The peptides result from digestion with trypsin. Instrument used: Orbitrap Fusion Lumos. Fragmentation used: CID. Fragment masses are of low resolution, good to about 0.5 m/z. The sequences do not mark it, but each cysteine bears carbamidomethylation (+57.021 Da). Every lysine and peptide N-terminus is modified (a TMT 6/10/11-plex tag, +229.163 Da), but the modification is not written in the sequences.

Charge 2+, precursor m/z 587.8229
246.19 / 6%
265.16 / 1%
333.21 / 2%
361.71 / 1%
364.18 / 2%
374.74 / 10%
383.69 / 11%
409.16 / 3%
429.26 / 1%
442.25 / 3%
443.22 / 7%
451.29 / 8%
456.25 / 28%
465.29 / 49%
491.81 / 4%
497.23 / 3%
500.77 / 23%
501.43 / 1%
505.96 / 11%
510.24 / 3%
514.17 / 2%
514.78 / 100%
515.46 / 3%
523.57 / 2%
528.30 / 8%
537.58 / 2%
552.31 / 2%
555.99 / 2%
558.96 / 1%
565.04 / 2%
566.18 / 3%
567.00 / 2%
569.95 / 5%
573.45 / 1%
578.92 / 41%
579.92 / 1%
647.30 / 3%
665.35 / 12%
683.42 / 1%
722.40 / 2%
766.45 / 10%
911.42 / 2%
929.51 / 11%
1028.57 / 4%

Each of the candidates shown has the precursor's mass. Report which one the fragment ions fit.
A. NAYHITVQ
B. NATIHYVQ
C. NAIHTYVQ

C - NAIHTYVQ.

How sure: 0.98
Peak assignments:
- y2, 246.19
- y3, 409.16
- b3, 528.30
- b4, 665.35
- b4^2, 333.21
- b5, 766.45
- b5^2, 383.69
- b6, 929.51
- b6^2, 465.29
- b7, 1028.57
- b7^2, 514.78
- b5-18^2, 374.74
- b6-18, 911.42
- b6-18^2, 456.25
- b7-18^2, 505.96
- prec-18^2, 578.92